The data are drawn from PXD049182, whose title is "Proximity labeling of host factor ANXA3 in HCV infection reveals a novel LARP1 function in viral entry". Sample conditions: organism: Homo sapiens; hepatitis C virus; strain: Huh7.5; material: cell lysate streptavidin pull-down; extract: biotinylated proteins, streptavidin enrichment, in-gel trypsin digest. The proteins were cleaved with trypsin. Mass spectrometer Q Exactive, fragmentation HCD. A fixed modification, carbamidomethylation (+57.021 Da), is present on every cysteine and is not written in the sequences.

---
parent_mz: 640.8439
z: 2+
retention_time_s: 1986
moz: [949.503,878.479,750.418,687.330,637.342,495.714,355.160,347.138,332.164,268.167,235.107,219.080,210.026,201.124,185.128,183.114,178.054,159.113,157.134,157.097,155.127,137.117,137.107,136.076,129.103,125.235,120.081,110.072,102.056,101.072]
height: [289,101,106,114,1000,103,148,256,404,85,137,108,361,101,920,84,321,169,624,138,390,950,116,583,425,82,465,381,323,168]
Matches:
- AIM(+15.99)AQLPQEQK(+8.01) | 0.99
Chemical formula: C48[13C]6H93N13[15N]2O18S | Calculated monoisotopic mass: 1279.6686 Da | Intensity explained: 62% | Bond coverage: 6 of 10 | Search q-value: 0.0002 | Source protein: Catenin alpha-1 (CTNNA1, P35221) | Precursor neutral mass: 1279.673 Da
Ion assignments:
- immonium Q, 101.072
- immonium E, 102.056
- y1-H2O, 137.117
- y1, 155.127
- a2, 157.134
- b2, 185.128
- internal M(+15.99)A, 219.080
- b3-CH4SO, 268.167
- b3, 332.164
- internal M(+15.99)AQ, 347.138
- internal PQE, 355.160
- y5, 637.342
- y6, 750.418
- y7, 878.479
- y8, 949.503